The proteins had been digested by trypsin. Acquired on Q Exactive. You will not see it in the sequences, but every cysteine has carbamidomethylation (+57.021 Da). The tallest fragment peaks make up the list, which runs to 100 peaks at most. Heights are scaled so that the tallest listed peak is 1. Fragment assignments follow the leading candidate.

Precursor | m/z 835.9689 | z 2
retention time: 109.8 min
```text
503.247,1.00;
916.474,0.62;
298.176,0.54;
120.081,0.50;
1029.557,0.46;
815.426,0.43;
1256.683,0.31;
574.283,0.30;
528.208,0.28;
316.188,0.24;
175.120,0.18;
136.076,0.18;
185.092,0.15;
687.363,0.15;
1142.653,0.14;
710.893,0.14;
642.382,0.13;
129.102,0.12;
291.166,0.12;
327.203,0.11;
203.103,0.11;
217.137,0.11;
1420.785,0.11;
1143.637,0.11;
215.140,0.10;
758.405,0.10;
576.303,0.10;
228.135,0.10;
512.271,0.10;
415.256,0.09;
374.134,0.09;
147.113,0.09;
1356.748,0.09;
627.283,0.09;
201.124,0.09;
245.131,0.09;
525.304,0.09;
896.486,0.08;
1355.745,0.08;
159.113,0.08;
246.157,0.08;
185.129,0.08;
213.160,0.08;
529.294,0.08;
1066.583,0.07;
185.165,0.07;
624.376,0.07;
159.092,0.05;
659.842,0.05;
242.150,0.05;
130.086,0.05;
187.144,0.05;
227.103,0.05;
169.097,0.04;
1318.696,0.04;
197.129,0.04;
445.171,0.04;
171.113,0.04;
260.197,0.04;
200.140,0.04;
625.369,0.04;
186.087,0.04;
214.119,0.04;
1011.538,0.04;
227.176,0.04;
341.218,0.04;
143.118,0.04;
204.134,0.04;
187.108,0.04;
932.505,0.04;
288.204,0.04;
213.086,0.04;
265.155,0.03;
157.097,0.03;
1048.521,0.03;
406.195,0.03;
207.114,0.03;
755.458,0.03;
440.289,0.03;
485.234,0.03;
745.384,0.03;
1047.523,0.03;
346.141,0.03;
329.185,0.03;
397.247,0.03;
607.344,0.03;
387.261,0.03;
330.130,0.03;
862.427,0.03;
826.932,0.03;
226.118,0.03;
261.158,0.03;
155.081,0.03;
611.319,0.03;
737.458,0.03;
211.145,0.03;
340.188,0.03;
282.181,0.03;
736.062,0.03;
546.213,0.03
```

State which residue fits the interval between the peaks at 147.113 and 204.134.
It works out to 57.021, which fits glycine (G) (residue mass 57.021).

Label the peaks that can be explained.
ion	m/z
y1-H2O	129.102
y1-NH3	130.086
y1	147.113
int(AP)	169.097
b2-H2O	185.092
int(AL)	185.129
int(LV-CO)	185.165
y2-NH3	187.108
int(TL-CO)	187.144
int(TL-H2O)	197.129
int(NL-CO)	200.140
b2	203.103
y2	204.134
int(PD)	213.086
int(LV)	213.160
int(VN)	214.119
int(TL)	215.140
int(LL)	227.176
int(NL)	228.135
int(GAL)	242.150
int(LAP)	282.181
y3	291.166
b3-H2O	298.176
b3	316.188
int(LVN)	327.203
int(NLL)	341.218
a4	387.261
b4-H2O	397.247
y4	406.195
b4	415.256
int(LVNL)	440.289
y5-H2O	485.234
y5	503.247
b5-NH3	512.271
b5	529.294
y6	574.283
b6-H2O	624.376
b6	642.382
y7	687.363
b7-H2O	737.458
y8	758.405
y9	815.426
y10	916.474
y11-H2O	1011.538
y11	1029.557
y13	1256.683
y14	1355.745
y14 M+1	1356.748

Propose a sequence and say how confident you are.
{"TTLVNLLTGALAPDSGK": "99%"}